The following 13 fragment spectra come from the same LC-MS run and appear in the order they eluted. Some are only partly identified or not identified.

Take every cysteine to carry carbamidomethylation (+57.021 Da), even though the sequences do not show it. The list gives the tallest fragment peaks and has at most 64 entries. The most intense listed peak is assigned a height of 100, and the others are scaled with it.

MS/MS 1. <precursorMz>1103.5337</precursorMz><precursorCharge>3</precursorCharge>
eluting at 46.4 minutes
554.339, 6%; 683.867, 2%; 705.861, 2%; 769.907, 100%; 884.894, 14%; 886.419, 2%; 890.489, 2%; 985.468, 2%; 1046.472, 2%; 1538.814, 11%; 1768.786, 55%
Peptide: SIVQAHGGCIRAECDGGWTRFVIDFTQAR with an M+1 precursor
Estimated confidence: 40%
Fragment assignments:
884.894,b(17)++
1768.786,b(17)

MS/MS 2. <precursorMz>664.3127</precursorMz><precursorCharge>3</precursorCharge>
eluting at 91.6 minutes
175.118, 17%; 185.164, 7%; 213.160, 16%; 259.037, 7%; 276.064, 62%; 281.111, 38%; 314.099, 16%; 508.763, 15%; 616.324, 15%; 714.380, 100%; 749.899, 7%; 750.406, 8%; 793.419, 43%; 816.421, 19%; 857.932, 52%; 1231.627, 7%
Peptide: DCESAPVTADKPAQMIEK with an M+1 precursor
Estimated confidence: 90%
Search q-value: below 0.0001
Fragment assignments:
276.064,b(2)
616.324,y(11)++
714.380,y(13)++
749.899,y(14)++
750.406,y(14)++ iso1
793.419,y(15)++
816.421,y(7)
857.932,y(16)++
1231.627,y(11)

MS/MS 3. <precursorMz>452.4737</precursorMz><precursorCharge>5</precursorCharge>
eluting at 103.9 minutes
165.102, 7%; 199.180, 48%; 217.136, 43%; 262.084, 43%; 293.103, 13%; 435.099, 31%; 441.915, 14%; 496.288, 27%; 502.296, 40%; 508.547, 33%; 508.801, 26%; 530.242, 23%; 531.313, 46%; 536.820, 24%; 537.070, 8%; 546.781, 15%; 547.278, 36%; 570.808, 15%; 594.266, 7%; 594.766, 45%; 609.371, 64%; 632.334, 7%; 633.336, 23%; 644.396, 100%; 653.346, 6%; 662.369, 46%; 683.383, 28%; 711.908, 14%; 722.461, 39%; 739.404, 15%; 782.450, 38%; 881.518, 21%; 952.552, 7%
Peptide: LIERPILVAGDKAVVGRPPEK with an M+1 precursor
Estimated confidence: 90%
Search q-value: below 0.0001
Fragment assignments:
199.180,a(2)
441.915,y(13)+++
496.288,internal-IERP
609.371,b(5)
644.396,b(12)-H2O++
662.369,y(13)++
683.383,y(6)
711.908,y(14)++
722.461,b(6)
782.450,y(7)
881.518,y(8)
952.552,y(9)

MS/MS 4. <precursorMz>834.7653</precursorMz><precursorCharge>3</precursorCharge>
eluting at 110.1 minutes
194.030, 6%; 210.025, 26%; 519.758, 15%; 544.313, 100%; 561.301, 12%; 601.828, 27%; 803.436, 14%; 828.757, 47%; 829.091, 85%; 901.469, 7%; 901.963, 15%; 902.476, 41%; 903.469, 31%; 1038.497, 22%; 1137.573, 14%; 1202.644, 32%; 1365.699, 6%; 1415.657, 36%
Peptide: NQRPELWNVYN[+0.9840]GKVNKGESIR
Estimated confidence: 90%
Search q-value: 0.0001
Fragment assignments:
519.758,b(8)++
544.313,y(10)++
561.301,y(5)
601.828,y(11)++
803.436,y(7)
828.757,precursor-H2O+++
829.091,precursor-NH3+++
1038.497,b(8)
1137.573,b(9)
1202.644,y(11)
1365.699,y(12)
1415.657,b(11)

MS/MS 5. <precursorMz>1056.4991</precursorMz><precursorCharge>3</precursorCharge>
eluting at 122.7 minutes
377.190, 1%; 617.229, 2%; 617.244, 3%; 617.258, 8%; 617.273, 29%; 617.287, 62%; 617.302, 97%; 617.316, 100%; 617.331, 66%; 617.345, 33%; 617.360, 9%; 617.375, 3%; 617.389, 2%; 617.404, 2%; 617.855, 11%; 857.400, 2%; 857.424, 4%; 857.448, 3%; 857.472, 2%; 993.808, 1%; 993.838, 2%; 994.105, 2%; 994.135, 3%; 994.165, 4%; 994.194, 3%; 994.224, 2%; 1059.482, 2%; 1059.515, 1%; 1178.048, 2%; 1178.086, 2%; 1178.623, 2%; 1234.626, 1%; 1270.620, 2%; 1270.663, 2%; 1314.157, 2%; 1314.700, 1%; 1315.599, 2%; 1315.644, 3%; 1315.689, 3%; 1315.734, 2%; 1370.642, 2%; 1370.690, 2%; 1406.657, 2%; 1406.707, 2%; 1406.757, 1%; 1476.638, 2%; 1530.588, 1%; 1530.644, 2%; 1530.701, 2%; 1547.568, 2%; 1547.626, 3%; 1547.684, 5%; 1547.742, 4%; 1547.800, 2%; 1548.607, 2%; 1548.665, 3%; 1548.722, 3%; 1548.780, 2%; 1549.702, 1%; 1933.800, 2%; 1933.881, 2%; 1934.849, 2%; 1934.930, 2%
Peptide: HEVVATLADIEHSLFDEGSTVHALMCER with an M+1 precursor
Estimated confidence: 55%
Fragment assignments:
1059.482,y(18)++
1178.623,b(11)
1315.644,b(12)

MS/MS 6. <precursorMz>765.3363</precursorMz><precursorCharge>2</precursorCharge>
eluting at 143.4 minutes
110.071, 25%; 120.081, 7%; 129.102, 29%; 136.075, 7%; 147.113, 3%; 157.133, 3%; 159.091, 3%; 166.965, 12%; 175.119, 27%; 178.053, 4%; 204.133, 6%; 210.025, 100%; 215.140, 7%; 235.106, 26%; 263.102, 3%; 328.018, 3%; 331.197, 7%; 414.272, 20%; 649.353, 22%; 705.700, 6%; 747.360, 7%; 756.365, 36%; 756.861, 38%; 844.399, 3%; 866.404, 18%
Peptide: DFDDAVYCEPLGK with an M+1 precursor
Estimated confidence: 90%
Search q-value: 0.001
Fragment assignments:
120.081,immonium F
129.102,y(1)-H2O
136.075,immonium Y
147.113,y(1)
204.133,y(2)
235.106,a(2)
263.102,b(2)
414.272,y(4)
866.404,y(7)

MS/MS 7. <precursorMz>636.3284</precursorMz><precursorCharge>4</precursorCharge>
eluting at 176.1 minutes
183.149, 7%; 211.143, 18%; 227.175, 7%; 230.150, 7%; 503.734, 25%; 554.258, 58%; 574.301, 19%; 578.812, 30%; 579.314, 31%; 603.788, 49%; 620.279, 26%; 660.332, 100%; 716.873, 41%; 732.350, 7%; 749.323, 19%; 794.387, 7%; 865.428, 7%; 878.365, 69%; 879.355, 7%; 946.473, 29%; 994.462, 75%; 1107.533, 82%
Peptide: KAAMTAYGAELILVTKEEGMEGAR with an M+3 precursor
Estimated confidence: 99%
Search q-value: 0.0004
Fragment assignments:
227.175,internal-LI
230.150,internal-TK
503.734,y(9)++
554.258,y(10)++
574.301,b(6)
603.788,y(11)++
620.279,y(6)
660.332,y(12)++
716.873,y(13)++
749.323,y(7)
794.387,b(8)
865.428,b(9)
878.365,y(8)
994.462,b(10)
1107.533,b(11)

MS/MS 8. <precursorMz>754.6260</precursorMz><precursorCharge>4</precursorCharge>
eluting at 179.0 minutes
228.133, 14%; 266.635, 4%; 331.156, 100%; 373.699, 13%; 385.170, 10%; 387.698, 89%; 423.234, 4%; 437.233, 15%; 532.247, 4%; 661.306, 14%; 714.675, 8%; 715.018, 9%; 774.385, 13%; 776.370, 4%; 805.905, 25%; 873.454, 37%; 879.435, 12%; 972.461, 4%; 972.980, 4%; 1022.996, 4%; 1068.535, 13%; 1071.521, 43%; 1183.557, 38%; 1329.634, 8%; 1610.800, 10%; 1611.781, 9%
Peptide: HGLSHELVPTADFPALYFDKGCVDAVR with an M+1 precursor
Estimated confidence: 90%
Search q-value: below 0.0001
Fragment assignments:
266.635,b(5)++
331.156,b(6)++
385.170,internal-PTAD
387.698,b(7)++
437.233,b(8)++
661.306,b(6)
714.675,y(19)+++
774.385,b(7)
776.370,y(7)
805.905,y(14)++
873.454,b(8)
879.435,y(15)++
972.461,y(17)++
1022.996,y(18)++
1071.521,y(19)++
1329.634,y(11)
1610.800,y(14)

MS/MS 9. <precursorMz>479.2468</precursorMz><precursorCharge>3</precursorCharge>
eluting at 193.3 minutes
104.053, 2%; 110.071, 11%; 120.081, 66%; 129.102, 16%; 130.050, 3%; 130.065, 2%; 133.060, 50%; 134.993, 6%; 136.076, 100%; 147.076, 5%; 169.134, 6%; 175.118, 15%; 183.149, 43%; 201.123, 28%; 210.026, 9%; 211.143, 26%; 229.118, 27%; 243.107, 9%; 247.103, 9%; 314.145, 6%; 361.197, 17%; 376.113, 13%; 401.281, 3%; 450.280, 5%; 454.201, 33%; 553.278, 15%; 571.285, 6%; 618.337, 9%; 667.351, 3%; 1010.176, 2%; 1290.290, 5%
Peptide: NQAVSAIIDLYNN with an M+1 precursor
Estimated confidence: 80%
Fragment assignments:
133.060,y(1)
136.076,immonium Y
243.107,b(2)
247.103,y(2)
314.145,b(3)
571.285,b(6)

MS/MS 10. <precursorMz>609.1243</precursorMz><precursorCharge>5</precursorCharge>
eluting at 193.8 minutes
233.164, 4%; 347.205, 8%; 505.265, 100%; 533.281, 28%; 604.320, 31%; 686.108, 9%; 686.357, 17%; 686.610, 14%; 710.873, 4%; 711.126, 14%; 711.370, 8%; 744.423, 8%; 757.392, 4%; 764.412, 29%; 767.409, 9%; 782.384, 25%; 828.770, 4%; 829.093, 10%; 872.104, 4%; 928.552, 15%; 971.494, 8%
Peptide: SLVKEPNRELFVDWRPYLGHAWTAR with an M+1 precursor
Estimated confidence: 90%
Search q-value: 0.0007
Fragment assignments:
347.205,y(3)
505.265,y(12)+++
533.281,y(4)
604.320,y(5)
757.392,y(12)++
764.412,b(13)++
767.409,b(19)+++
828.770,y(20)+++

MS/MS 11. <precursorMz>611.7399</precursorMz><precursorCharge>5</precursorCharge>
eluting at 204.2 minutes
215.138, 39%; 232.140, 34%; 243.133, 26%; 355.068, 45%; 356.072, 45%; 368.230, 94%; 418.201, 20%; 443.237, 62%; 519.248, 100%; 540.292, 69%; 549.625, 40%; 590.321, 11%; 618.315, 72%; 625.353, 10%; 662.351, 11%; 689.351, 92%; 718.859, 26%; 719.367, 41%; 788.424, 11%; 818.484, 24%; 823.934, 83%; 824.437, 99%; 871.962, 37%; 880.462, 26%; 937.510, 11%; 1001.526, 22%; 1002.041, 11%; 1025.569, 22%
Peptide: HIKDLGVSSIELLPIHAFVNDQHLLDK with an M+3 precursor
Estimated confidence: 60%
Fragment assignments:
549.625,y(14)+++
590.321,b(11)++
718.859,y(12)++
719.367,y(12)++ iso1
823.934,y(14)++
824.437,y(14)++ iso1
871.962,y(15)-NH3++
937.510,b(9)
1001.526,y(17)++

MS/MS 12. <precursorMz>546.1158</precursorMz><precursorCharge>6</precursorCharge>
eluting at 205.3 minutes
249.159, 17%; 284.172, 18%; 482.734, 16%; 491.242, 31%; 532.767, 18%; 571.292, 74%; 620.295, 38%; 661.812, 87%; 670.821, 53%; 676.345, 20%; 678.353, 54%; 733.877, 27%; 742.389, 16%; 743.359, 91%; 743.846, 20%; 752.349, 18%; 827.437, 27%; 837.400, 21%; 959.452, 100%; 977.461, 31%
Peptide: AINHERDQQFTYLGLQTLYDRYFIHK with an M+2 precursor
Estimated confidence: 90%
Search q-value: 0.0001
Fragment assignments:
284.172,y(2)
482.734,b(8)++
571.292,y(8)++
620.295,b(10)++
661.812,b(11)-H2O++
670.821,b(11)++
678.353,y(10)++
733.877,y(11)-NH3++
742.389,y(11)++
743.359,b(12)-H2O++
743.846,b(12)-NH3++
752.349,b(12)++
827.437,y(13)++
837.400,b(14)++

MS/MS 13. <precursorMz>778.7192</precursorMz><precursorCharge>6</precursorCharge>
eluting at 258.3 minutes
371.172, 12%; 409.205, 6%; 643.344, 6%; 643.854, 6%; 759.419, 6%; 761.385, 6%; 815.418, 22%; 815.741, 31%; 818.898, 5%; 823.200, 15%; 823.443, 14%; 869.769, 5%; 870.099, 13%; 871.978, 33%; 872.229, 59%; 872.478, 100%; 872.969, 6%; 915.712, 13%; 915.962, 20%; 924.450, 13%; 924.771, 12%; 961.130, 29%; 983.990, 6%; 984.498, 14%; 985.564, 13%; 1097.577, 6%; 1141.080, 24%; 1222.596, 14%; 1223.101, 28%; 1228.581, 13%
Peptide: FQFAGGDYKLTPDLTLQYYYSNLEDFYKQHFLGATHVFK with an M+2 precursor
Estimated confidence: 55%
Fragment assignments:
759.419,y(7)
815.418,y(20)+++
818.898,b(15)-H2O++
869.769,y(21)+++
870.099,y(21)+++ iso1
983.990,y(16)++
984.498,y(16)++ iso1
1097.577,y(18)++
1141.080,y(19)++
1222.596,y(20)++
1223.101,y(20)++ iso1
1228.581,b(11)

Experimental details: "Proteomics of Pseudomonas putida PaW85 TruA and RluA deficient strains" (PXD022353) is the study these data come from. The analysed material came from Pseudomonas putida KT2440. Sample details: strain: PaW85 (KT2440 isogenic); material: whole cells; genotype: wild type; medium: M9 glucose + casamino acids; time: mid-log phase. The digest was prepared with trypsin. Spectrometer: LTQ Orbitrap XL.